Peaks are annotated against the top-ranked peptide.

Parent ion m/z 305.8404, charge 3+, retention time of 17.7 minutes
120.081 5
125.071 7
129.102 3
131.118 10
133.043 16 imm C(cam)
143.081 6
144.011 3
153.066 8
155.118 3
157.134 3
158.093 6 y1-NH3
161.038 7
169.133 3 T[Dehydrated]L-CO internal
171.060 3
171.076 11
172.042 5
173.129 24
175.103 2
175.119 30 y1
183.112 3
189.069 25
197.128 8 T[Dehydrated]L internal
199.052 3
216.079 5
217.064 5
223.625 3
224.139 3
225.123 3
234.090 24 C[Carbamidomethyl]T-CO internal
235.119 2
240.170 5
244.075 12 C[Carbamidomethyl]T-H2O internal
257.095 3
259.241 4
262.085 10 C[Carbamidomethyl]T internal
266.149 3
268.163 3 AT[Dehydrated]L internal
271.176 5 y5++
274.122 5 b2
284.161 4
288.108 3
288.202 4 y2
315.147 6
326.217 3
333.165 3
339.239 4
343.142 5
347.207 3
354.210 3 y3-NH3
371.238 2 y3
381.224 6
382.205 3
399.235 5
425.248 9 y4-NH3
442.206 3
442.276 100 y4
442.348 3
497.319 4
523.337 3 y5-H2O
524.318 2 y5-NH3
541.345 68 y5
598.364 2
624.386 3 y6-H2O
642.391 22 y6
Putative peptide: LC[Carbamidomethyl]TVAT[Dehydrated]LR
Match probability: 90%
PTMs: carbamidomethylation on C2 and dehydration on T6
Elemental formula: C39H70N12O11S
Theoretical neutral mass: 914.5008 Da
Precursor mass error: -1.5 ppm
Explained intensity: 60%
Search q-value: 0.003
Protein: Albumin (ALB, P02768)
Species: Homo sapiens
Measured neutral mass: 914.499 Da
Residues whose order the peaks leave open: L1-C2

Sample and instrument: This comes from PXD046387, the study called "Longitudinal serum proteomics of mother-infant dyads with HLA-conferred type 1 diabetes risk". Species sampled: Homo sapiens. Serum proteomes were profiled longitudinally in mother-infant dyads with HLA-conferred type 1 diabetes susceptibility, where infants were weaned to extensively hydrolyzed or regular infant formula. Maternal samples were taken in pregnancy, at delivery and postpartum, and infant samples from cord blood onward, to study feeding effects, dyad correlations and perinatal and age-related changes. Sample conditions: material: cord blood serum; clinical group: HLA-conferred type 1 diabetes risk; time: birth. Proteolysis was carried out with trypsin. Measured on Q Exactive HF (HCD).